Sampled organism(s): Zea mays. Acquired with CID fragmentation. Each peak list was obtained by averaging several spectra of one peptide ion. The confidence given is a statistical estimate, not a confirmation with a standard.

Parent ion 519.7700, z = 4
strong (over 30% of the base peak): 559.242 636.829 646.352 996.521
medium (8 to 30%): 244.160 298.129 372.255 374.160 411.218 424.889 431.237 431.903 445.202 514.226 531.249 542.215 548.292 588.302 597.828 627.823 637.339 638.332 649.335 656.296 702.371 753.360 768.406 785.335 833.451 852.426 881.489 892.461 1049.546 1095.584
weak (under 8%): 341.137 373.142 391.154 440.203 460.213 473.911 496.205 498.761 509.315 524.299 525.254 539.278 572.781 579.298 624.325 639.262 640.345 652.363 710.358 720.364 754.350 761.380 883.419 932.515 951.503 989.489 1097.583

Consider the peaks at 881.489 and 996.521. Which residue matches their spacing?
Spacing 115.032 -> aspartate (D), residue mass 115.027.

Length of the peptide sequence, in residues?
It has 18 residues.

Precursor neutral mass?
Mass (neutral) 2075.051 Da, computed as (m/z − 1.00728) × 4.

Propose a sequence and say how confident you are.
APEFNPEPVVDIQMHKPK
ID confidence: 98%

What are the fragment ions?
244.160 (y2), 341.137 (internal NPE), 372.255 (y3), 373.142 (internal EFN-H2O), 374.160 (internal PEF), 391.154 (internal EFN), 411.218 (internal PVVD), 431.237 (y11³⁺), 445.202 (b4), 498.761 (y8²⁺), 509.315 (y4), 524.299 (internal PVVDI), 525.254 (internal QMHK), 531.249 (a5), 542.215 (b5-NH3), 548.292 (y9²⁺), 559.242 (b5), 597.828 (y10²⁺), 637.339 (y11-H2O²⁺), 639.262 (b6-NH3), 640.345 (y5), 646.352 (y11²⁺), 652.363 (internal PVVDIQ), 656.296 (b6), 702.371 (y12-NH3²⁺), 768.406 (y6), 785.335 (b7), 881.489 (y7), 996.521 (y8), 1095.584 (y9)

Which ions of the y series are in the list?
y2, y3, y4, y5, y6, y7, y8, y9, y10 and y11.